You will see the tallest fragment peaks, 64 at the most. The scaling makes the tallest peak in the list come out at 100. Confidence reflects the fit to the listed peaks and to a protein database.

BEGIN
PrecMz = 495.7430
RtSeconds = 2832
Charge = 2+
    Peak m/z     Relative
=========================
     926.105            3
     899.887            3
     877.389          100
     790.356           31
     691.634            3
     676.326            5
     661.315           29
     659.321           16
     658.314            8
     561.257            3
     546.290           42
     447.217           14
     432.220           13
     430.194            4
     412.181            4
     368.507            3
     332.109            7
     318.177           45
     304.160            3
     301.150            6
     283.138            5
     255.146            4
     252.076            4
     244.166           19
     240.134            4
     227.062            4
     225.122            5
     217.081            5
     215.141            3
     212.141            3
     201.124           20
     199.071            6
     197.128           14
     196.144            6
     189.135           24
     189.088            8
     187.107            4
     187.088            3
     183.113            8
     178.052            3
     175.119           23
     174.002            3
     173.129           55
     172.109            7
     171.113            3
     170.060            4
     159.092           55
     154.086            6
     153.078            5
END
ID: TIDDLEER (toss-up, 45%); SIEDIEER (long shot, 25%)
More than one peptide fits the precursor and some of the fragments.
Observed mass: 989.471 Da
Fragment matches, assuming the first: 175.119 [y1+] | 197.128 [b2-H2O+] | 215.141 [b2+] | 304.160 [y2+] | 546.290 [y4+] | 661.315 [y5+]

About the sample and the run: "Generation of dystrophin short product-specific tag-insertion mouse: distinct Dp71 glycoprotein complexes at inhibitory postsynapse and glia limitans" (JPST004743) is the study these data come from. The sample was sourced from Mus musculus. Protein digestion was performed with trypsin. Acquired on Q Exactive with HCD.